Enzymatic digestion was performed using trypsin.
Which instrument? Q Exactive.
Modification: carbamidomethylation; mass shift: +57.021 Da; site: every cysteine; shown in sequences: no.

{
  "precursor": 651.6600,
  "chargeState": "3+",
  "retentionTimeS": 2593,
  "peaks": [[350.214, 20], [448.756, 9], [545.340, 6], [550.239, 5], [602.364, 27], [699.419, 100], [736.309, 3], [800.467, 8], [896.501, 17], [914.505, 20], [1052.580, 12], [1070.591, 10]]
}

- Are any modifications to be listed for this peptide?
  No.

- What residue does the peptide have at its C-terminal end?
  Arginine (R).

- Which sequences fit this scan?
  1. WSFEWFGVNTPGSLAVR, secure

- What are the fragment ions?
  y7++ (350.214); y9-H2O++ (448.756); y5 (545.340); b4 (550.239); y6 (602.364); y7 (699.419); b5 (736.309); y8 (800.467); y9-H2O (896.501); y9 (914.505); y11-H2O (1052.580); y11 (1070.591)

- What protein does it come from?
  Probable plastid-lipid-associated protein 9, chloroplastic (PAP9, Q9M2P7), residues 132 to 148 (shared; other genes: 2).

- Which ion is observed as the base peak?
  m/z 699.419: y7, the last 7 residues (PGSLAVR), charge 1+.